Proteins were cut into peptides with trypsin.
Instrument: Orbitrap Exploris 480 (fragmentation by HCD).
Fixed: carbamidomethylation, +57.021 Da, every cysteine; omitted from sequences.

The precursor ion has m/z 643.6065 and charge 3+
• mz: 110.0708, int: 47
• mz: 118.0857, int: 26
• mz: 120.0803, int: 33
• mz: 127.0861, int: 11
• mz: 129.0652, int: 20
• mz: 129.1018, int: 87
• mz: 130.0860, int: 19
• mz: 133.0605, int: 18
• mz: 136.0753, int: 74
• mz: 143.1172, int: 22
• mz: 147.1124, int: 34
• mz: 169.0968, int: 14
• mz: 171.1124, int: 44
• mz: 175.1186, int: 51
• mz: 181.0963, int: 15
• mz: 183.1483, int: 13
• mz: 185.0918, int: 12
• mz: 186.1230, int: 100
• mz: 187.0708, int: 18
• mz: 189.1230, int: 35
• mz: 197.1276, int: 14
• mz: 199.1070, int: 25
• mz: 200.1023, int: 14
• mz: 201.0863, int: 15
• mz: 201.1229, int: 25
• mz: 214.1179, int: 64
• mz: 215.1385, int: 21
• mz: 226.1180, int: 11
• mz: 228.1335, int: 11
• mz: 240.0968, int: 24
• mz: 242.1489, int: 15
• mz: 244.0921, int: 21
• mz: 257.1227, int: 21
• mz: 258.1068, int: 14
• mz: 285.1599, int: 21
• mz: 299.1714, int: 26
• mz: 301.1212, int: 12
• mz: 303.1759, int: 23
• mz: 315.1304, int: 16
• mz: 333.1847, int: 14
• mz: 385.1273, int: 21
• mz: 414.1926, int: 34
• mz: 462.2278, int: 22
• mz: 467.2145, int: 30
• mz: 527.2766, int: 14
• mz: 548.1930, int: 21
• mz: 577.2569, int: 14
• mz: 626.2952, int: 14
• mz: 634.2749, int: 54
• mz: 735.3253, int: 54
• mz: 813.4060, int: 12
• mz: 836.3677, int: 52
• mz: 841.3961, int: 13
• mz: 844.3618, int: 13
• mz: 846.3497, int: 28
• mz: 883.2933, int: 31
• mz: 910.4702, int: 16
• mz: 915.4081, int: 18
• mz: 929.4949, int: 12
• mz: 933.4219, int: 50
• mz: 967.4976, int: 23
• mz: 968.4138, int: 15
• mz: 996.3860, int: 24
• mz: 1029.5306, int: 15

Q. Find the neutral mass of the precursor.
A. Computed: 1927.798 Da. Method: (m/z − 1.00728) × 3.

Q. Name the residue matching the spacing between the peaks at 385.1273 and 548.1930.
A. With a residue mass of 163.0633, tyrosine (Y) matches the gap of 163.0657.

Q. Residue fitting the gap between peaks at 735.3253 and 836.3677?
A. The gap is 101.0424, which matches threonine (T), residue mass 101.0477.

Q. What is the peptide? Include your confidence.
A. SCHYYDGLPTTGDETGR 0.99

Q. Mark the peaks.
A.
* 110.0708 = H immonium
* 136.0753 = Y immonium
* 175.1186 = y1
* 333.1847 = y3
* 385.1273 = b3
* 462.2278 = y4
* 467.2145 = y9 2+
* 548.1930 = b4
* 577.2569 = y5
* 634.2749 = y6
* 735.3253 = y7
* 836.3677 = y8
* 883.2933 = b7
* 915.4081 = y9-H2O
* 933.4219 = y9
* 996.3860 = b8

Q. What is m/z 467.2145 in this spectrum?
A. m/z 467.2145 = y9 2+; the last 9 residues (PTTGDETGR), charge 2+.

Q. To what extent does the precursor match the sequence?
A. The error is -1.5 ppm, given a calculated m/z of 643.6075.